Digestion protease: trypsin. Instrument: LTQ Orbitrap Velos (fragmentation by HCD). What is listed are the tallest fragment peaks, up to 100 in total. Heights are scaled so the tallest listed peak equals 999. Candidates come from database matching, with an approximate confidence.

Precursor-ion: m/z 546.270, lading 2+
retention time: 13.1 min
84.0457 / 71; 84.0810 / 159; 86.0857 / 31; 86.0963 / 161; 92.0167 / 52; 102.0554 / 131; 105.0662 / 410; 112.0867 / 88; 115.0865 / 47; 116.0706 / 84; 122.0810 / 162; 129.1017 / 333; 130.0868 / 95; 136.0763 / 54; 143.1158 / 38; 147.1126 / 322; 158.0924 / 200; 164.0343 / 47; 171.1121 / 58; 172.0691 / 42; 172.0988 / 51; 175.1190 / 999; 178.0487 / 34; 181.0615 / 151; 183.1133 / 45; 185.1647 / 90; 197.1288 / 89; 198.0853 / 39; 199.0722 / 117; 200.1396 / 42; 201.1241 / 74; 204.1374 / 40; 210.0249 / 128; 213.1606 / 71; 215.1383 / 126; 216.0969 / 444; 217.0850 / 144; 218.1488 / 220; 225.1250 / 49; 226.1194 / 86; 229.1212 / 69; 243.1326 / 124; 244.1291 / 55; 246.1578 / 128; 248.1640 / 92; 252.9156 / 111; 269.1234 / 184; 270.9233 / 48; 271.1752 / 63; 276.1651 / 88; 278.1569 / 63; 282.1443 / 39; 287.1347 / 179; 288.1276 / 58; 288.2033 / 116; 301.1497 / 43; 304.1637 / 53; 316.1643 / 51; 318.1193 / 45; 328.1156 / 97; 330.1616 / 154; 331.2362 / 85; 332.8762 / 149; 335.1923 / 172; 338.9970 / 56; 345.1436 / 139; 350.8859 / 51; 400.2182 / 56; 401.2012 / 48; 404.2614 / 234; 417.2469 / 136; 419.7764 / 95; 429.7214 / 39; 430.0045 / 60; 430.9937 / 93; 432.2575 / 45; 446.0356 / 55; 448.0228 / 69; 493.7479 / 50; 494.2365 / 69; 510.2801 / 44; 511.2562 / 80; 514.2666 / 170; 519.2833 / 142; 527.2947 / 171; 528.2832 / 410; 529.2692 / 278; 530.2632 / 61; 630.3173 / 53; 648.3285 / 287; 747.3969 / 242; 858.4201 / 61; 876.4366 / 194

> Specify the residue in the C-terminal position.
Arginine, written R.

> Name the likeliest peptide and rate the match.
SQEVEDKTR (almost certain, 99%)

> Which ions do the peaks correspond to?
Imm-K-NH3 at 84.0810, Imm-E at 102.0554, Imm-R-NH3 at 112.0867, y1-NH3 at 158.0924, y1 at 175.1190, b2-H2O at 198.0853, b2-NH3 at 199.0722, b2 at 216.0969, y2 at 276.1651, b3-NH3 at 328.1156, b3 at 345.1436, y3 at 404.2614, y7-H2O 2+ at 429.7214, y8-H2O 2+ at 493.7479, y8-NH3 2+ at 494.2365, y4 at 519.2833, y5-H2O at 630.3173, y5 at 648.3285, y6 at 747.3969, y7-H2O at 858.4201, y7 at 876.4366

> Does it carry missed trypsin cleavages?
1, C-terminal to K7.

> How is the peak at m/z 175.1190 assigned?
That's y1 at m/z 175.1190, in other words the last residue (R), charge 1+.

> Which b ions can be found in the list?
b2 and b3.